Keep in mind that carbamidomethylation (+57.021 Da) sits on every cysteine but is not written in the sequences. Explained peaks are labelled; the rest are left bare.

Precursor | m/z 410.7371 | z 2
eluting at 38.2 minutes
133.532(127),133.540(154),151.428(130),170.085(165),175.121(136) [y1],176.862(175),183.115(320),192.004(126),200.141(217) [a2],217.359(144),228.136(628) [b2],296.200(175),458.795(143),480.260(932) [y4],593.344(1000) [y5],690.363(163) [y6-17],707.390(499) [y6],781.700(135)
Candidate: LNLAFSR - confident, 98%
Elemental formula: C37H61N11O10 | Calculated monoisotopic mass: 819.4603 Da | Mass error: -0.8 ppm | Backbone bonds with an ion: 4 of 6 | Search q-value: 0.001 | Protein's organism: Trichoplusia ni | Neutral mass: 819.460 Da

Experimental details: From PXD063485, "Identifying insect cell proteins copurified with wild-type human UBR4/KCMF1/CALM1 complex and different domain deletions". The sample was sourced from Trichoplusia ni. Recorded for this sample: strain: High Five cells; material: purified recombinant human UBR4/KCMF1/CALM1 complex with copurified insect proteins; extract: HisTrap affinity and size-exclusion purification. Protein cleavage by trypsin. Fragmentation: HCD; instrument: Orbitrap Exploris 480.